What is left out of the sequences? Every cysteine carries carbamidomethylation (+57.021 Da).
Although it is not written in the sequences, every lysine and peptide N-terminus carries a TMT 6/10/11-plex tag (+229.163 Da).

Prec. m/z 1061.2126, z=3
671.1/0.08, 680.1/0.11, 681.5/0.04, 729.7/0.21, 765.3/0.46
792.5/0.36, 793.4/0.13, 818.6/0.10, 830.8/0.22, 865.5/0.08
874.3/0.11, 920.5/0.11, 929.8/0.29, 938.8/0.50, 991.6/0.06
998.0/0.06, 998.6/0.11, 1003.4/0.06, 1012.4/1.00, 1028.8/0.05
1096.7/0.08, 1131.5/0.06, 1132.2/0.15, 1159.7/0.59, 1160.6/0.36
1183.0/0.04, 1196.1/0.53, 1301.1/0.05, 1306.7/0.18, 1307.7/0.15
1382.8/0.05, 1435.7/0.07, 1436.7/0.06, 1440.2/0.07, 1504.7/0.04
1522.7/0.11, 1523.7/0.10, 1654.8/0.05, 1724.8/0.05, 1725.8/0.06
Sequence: PLIQHPIDSQVAMSEFPAAQPLYDER
P(correct): 0.99
Next best: none
Precursor error: +1.3 ppm
Intensity explained: 90%
Cleavages seen: 13 of 25
From protein: Protein diaphanous homolog 2 (DIAPH2, O60879)
Residues: 72-97
Labelled peaks: b10-H2O^2 at 671.1; b10^2 at 680.1; b4 at 681.5; b11^2 at 729.7; b12^2 at 765.3; y6 at 792.5; y6 isotope at 793.4; b5 at 818.6; b13^2 at 830.8; b14-NH3^2 or b14-H2O^2 at 865.5; b14^2 at 874.3; y7 at 920.5; b15-H2O^2 or b15-NH3^2 at 929.8; b15^2 at 938.8; y8 at 991.6; b16^2 at 1012.4; b7 at 1028.8; b19^2 at 1131.5; y10 at 1159.7; y10 isotope at 1160.6; y21^2 at 1183.0; b20^2 at 1196.1; y11 at 1306.7; y11 isotope at 1307.7; y12 at 1435.7; y12 isotope at 1436.7; y13 at 1522.7; y13 isotope at 1523.7; y15 at 1724.8; y15 isotope at 1725.8

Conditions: This sample is of Homo sapiens origin. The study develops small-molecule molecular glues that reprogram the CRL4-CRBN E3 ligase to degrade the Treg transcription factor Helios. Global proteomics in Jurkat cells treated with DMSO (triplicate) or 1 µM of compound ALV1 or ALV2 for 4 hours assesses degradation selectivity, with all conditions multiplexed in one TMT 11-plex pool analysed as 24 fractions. Sample details: run type: fraction series; strain: Jurkat; material: cells; health: T-cell acute lymphoblastic leukemia cell line; time: 4 hours; tmt channels: vehicle (DMSO) x3, ALV1 1 µM, ALV2 1 µM; fraction: 24. Peptides were generated by digestion with trypsin. Run on Orbitrap Fusion Lumos, fragmented with CID. Fragment masses are of low resolution, good to about 0.5 m/z.